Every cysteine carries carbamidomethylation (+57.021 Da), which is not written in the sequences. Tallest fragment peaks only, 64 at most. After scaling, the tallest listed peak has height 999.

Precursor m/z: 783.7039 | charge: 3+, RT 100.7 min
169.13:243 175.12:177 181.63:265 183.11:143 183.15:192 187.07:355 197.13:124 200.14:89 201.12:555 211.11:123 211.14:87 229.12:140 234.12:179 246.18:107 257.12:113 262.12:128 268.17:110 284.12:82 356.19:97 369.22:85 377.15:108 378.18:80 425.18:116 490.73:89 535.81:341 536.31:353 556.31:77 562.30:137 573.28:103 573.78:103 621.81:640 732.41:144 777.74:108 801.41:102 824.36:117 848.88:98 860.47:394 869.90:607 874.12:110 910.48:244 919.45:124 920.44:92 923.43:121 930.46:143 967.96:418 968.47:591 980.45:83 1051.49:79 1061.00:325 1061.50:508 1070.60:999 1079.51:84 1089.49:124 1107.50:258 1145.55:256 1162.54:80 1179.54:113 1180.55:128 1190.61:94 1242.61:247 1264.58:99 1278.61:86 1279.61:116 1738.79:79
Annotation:
201.12	a2
211.11	b2-H2O
229.12	b2
246.18	y2
284.12	internal GEP
556.31	y4
573.28	y9^2+
573.78	y9^2+ isotope
621.81	y10^2+
869.90	y14^2+
919.45	y7
967.96	y16^2+
968.47	y16^2+ isotope
1061.00	y18^2+
1061.50	y18^2+ isotope
1079.51	a10
1089.49	b10-H2O
1107.50	b10
1145.55	y9
1242.61	y10
1738.79	y14
First choice: EVGEPVPFTEPPESFEFYVK, carrying a sodium ion in place of a proton (+21.982 Da) at an undetermined site
Confidence in the match: 40%
Lower-ranked matches: none
Neutral mass: 2348.090 Da

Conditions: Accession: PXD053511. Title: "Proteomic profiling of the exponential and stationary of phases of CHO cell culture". Organism of origin: Cricetulus griseus. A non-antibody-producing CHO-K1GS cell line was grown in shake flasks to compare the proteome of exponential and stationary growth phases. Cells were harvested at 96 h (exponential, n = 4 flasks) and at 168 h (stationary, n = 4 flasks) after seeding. Cells treated briefly with cycloheximide, pelleted, RIPA lysis with sonication, semi-automated SP3 tryptic digestion; nano-LC C18 (50 cm PepMap) 140 min gradient, Orbitrap Eclipse positive-mode DDA with HCD, Orbitrap MS2. The sample: strain: CHO-K1GS (non-antibody producing); material: cell pellet; medium: CD FortiCHO with 4 mM L-glutamine; treatment: cycloheximide before harvest; dose: 100 µg/ml for 5 min; time: 96 h (exponential phase). Digest: trypsin. Instrument: Orbitrap Eclipse; fragmentation: HCD.